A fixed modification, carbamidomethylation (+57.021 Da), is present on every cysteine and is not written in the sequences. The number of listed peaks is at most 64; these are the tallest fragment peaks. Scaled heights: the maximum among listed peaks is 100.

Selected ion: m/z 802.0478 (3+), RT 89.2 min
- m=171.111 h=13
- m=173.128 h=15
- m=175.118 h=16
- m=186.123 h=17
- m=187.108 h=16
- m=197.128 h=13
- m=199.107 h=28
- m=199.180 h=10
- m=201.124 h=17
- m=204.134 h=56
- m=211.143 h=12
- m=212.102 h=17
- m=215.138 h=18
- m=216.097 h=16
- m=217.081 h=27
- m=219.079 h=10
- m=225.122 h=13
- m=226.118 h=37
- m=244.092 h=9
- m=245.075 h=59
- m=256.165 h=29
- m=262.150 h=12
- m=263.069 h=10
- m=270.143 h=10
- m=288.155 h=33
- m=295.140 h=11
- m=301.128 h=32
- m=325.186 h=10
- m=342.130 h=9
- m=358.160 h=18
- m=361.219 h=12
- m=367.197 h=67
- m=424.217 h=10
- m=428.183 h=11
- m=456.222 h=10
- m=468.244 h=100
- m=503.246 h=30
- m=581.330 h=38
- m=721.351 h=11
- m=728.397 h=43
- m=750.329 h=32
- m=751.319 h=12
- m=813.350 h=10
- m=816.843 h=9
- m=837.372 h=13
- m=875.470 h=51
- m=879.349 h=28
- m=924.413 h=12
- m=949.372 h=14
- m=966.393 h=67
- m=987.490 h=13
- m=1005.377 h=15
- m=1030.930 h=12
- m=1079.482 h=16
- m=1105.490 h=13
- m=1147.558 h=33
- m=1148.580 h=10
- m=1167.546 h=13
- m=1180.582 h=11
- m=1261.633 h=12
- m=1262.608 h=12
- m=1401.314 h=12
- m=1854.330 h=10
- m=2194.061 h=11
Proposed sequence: GVVSMANNGPNTN(deam)GSQFFITYGK
Conf.: possible
Not ruled out: GVVSMANN(deam)GPNTNGSQFFITYGK (unlikely)
Measured neutral mass: 2403.122 Da
Fragment matches under the best match: y2 204.134, y3 367.197, y4 468.244, y5 581.330, y6 728.397, y7 875.470, y11 1262.608, b3 256.165, y2-H2O 186.123, y2-NH3 187.108, b4-H2O 325.186, b5-H2O 456.222, b9-NH3 813.350

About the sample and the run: The material is from Homo sapiens. Experimental condition: material: cultured cells; fraction: HILIC fraction 13. Proteins were digested with trypsin. The experiment used HCD for fragmentation.